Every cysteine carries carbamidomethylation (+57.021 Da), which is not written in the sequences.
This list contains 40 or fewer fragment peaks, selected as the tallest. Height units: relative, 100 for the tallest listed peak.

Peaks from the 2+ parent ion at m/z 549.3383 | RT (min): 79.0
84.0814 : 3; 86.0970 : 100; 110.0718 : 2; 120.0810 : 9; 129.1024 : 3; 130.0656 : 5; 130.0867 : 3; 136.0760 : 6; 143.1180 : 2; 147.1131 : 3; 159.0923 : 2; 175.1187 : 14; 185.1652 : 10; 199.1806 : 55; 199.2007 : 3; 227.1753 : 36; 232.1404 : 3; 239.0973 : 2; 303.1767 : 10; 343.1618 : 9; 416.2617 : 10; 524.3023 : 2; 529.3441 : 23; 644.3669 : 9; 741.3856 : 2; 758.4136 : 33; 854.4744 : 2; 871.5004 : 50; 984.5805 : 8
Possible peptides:
* ILLNDLLAGR (99%)
Backbone bonds with an ion: 9 of 9; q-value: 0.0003; From protein: Receptor ligand binding region domain-containing protein (DPMN_012917, A0A9D4N4C7); Position in protein: 609-618; Organism: Dreissena polymorpha; Observed mass: 1096.662 Da
Interpreted peaks:
86.0970  imm L/I
175.1187  y1
199.1806  a2
227.1753  b2
232.1404  y2
303.1767  y3
343.1618  int. LND
416.2617  y4
529.3441  y5
644.3669  y6
741.3856  y7-NH3
758.4136  y7
854.4744  y8-NH3
871.5004  y8
984.5805  y9

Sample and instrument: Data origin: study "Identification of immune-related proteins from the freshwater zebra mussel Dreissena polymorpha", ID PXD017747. The sample is from Dreissena polymorpha. The study looks for immune proteins of the zebra mussel Dreissena polymorpha by exposing pooled hemolymph ex vivo for 4 h to the protozoan Cryptosporidium parvum or to RNA poly I:C (a virus mimic), against unexposed controls. Hemocytes and plasma were analysed separately by label-free shotgun proteomics, with five replicates per condition and compartment. enzyme=trypsin. The data come from Q Exactive HF.